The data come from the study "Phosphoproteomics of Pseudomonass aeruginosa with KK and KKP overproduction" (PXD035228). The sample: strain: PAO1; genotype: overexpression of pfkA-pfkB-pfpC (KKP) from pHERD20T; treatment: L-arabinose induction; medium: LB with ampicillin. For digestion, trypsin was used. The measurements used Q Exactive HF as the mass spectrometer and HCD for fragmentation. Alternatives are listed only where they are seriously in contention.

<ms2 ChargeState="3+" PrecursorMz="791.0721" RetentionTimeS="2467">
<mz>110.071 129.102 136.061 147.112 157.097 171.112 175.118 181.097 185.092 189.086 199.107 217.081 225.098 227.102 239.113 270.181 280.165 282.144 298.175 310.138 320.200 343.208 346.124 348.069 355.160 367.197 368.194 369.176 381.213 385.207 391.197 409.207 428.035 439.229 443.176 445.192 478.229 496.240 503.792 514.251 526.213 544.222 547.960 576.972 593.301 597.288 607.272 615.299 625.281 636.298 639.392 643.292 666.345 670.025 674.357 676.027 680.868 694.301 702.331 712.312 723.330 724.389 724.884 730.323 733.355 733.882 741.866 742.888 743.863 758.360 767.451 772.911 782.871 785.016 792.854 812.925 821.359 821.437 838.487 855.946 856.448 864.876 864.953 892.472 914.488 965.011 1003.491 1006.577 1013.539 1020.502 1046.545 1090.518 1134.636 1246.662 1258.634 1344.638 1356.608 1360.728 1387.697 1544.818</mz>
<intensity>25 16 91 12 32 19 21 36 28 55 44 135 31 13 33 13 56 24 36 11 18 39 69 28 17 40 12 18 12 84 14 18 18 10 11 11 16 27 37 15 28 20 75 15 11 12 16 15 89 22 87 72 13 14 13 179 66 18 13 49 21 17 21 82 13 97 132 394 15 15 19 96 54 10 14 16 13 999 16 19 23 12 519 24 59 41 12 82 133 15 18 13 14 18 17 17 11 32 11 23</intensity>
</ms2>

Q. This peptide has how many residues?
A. Residue count: 23.

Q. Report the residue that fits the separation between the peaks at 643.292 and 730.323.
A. A residue mass of 87.032, that of serine (S), matches the observed gap of 87.031.

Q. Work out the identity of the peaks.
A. 157.097 internal-SP-CO | 171.112 internal-PT-CO | 175.118 y1 | 181.097 internal-PT-H2O | 185.092 internal-SP | 189.086 a2 | 199.107 internal-PT | 217.081 b2 | 227.102 internal-EP | 280.165 internal-PTV-H2O | 282.144 internal-SPP | 298.175 internal-PTV | 320.200 y6^2+ | 343.208 y3 | 346.124 b3 | 355.160 internal-PEQ | 368.194 internal-QPAA | 369.176 internal-SPPS | 381.213 internal-VSPP | 385.207 internal-PTVS | 443.176 b4 | 503.792 y10^2+ | 526.213 b5-H2O | 544.222 b5 | 615.299 a6 | 625.281 b6-H2O | 636.298 internal-PPSPEQ | 639.392 y6 | 643.292 b6 | 676.027 y20^3+ | 680.868 y13^2+ | 702.331 a7 | 712.312 b7-H2O | 724.389 y14^2+ | 730.323 b7 | 767.451 y7 | 772.911 y15^2+ | 812.925 y16-NH3^2+ | 821.437 y16^2+ | 838.487 y8 | 855.946 y17-H2O^2+ | 856.448 y17-NH3^2+ | 864.953 y17^2+ | 914.488 y18^2+ | 965.011 y19^2+ | 1006.577 y10 | 1013.539 y20^2+ | 1134.636 y11 | 1246.662 y12-NH3 | 1360.728 y13 | 1544.818 y15

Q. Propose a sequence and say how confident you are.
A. SEEPTVSPPSPEQPAAQPAKPAR - 0.99